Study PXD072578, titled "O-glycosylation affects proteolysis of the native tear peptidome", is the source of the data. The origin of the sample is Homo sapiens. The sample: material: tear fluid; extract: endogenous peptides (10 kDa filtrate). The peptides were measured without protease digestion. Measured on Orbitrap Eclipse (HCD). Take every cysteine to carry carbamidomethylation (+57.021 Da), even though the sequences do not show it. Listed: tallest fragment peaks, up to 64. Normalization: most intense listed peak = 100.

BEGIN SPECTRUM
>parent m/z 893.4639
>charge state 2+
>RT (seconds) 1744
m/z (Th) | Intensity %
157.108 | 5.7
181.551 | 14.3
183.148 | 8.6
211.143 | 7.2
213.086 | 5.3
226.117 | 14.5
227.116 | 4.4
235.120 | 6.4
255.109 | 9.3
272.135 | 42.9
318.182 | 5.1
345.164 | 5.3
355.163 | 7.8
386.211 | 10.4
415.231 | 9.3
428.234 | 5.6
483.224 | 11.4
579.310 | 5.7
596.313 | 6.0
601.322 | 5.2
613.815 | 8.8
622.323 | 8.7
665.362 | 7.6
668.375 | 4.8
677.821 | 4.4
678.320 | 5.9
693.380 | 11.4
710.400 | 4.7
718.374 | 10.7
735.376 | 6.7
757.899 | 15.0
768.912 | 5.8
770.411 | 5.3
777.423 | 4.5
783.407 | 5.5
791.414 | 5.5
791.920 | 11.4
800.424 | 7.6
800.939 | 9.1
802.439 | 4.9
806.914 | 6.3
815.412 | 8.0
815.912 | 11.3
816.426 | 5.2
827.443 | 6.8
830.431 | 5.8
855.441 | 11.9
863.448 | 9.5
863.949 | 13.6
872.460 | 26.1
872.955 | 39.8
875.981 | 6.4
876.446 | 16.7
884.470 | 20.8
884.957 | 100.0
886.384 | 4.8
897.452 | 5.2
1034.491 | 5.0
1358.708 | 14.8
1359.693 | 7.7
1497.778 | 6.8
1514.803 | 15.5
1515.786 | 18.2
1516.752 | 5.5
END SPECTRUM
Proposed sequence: RDRPARHPQEQPLW (prob. 99%)
Mods: none | Precursor mass error: -2.8 ppm | Explained intensity: 54% | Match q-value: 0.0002 | Measured neutral mass: 1784.913 Da | Stretches of unproven order: P4-R6, P8-E10
Annotation:
183.148	int. PL-CO
211.143	int. PL
226.117	int. PQ
235.120	int. HP
255.109	b_2-NH3
272.135	b_2
318.182	y_2
355.163	int. PQE
415.231	y_3
428.234	b_3
579.310	b_5-NH3
613.815	b_10-NH3(2+)
622.323	b_10(2+)
757.899	y_12(2+)
791.414	b_13(2+)
806.914	y_13-NH3(2+)
815.412	y_13(2+)
815.912	y_13(2+) isotope
872.460	b_7-NH3
884.470	parent-H2O(2+)
884.957	parent-NH3(2+)
897.452	y_7
1034.491	y_8
1358.708	y_11
1497.778	y_12-NH3
1514.803	y_12